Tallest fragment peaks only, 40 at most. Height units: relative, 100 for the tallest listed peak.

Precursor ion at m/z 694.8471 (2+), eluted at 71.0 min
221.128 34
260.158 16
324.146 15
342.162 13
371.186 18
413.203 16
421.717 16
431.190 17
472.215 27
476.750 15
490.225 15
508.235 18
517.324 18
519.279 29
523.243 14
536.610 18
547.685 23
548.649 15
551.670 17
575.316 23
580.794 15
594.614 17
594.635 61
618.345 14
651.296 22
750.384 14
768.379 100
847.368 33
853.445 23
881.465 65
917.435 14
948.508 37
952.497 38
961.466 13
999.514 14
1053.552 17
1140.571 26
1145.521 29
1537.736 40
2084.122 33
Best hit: TFSTALGAAQHWV (prob. 90%)
Formula: C64H93N17O18; Error: -6.3 ppm; Bond coverage: 5 of 12; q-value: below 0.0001; Precursor neutral mass: 1387.680 Da
Peak identities: y7 = 768.38, y8 = 881.47, y9 = 952.50, a2 = 221.13, y11 = 1140.57, b5 = 508.24, y10 = 1053.55, b5-H2O = 490.23, y9^2 = 476.75, int. AQHW = 523.24

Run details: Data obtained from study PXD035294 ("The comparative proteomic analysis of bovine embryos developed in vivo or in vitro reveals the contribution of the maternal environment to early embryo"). The biological source of the sample is Bos taurus. Experimental condition: material: pool of 4 embryos; time: 8-12 cell stage. Protein digestion was performed with trypsin. The measurements were made on timsTOF.